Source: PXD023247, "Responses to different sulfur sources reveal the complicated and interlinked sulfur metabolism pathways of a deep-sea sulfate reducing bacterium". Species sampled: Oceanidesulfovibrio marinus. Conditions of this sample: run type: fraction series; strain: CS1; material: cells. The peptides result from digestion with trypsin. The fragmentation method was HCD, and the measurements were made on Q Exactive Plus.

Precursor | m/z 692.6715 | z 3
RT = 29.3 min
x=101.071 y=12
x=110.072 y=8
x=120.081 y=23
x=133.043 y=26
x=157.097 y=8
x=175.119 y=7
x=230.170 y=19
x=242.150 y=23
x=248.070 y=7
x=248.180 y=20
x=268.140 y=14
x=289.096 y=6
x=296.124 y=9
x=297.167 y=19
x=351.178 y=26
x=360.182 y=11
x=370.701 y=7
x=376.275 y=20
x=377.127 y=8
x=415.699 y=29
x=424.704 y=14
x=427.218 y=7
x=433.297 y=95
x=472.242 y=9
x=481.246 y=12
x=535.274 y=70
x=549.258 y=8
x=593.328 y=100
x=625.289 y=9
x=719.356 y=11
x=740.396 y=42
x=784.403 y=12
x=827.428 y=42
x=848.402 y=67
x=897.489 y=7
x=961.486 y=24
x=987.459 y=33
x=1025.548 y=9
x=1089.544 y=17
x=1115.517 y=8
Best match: (tmt)-GTM(ox)PSELQC(cam)SFC(cam)GK(tmt)
Certainty: 0.99
Mods: a TMT 6/10/11-plex tag on the N-terminus, oxidation on M3, carbamidomethylation on C9, carbamidomethylation on C12 and a TMT 6/10/11-plex tag on K14; Matched intensity: 80%; Bond coverage: 10 of 13; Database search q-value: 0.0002; Organism: Oceanidesulfovibrio marinus; Stretches of unproven order: G1-M3, P4-S5
Assignments: 376.275 = y1 | 433.297 = y2 | 593.328 = y3 | 297.167 = y3^2+ | 740.396 = y4 | 370.701 = y4^2+ | 827.428 = y5 | 987.459 = y6 | 1115.517 = y7 | 535.274 = b3 | 719.356 = b5 | 848.402 = b6 | 961.486 = b7 | 1089.544 = b8 | 549.258 = y7-H2O^2+ | 784.403 = b6-CH4SO | 897.489 = b7-CH4SO | 1025.548 = b8-CH4SO | 242.150 = int(LQ) | 248.070 = int(C(cam)S) | 289.096 = int(QC(cam)) | 427.218 = int(PSEL) | 101.071 = Imm-Q | 120.081 = Imm-F | 133.043 = Imm-C(cam) | 230.170 = cleaved tag